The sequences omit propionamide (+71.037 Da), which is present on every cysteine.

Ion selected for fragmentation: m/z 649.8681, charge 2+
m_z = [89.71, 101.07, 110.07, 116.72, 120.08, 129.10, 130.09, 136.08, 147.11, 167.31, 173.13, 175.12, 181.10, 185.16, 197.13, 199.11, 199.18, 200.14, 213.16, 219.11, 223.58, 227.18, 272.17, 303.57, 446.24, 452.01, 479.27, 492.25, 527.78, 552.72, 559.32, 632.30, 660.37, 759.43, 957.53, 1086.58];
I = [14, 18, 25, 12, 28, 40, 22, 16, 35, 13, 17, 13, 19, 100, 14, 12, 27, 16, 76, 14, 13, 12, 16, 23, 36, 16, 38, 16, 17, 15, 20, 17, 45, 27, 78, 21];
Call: LVEPTVTISPSR
How sure: very strong
PTMs: none
Formula: C57H99N15O19
Monoisotopic mass: 1297.7242 Da
From protein: MHC cell surface glycoprotein (LA-DQB, Q30299)
Protein positions: 88-99
Protein's organism: Bos taurus
Order not fixed by the main ion series: L1-V2, P4-T5, S9-S11
What each peak is:
175.12	y1 +R
446.24	y4 +SPS
559.32	y5 +I
660.37	y6 +T
759.43	y7 +V
957.53	y9 +PT
479.27	y9(2+)
1086.58	y10 +E
213.16	b2 +LV
185.16	a2
181.10	internal PT-18
199.11	internal PT

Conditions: Organism(s): Bos taurus. Conditions of this sample: strain: German Holstein; material: kidney cortex and medulla; medium: total mixed ration, 15% crude protein. Protein digestion was performed with trypsin. Recorded on Q Exactive HF.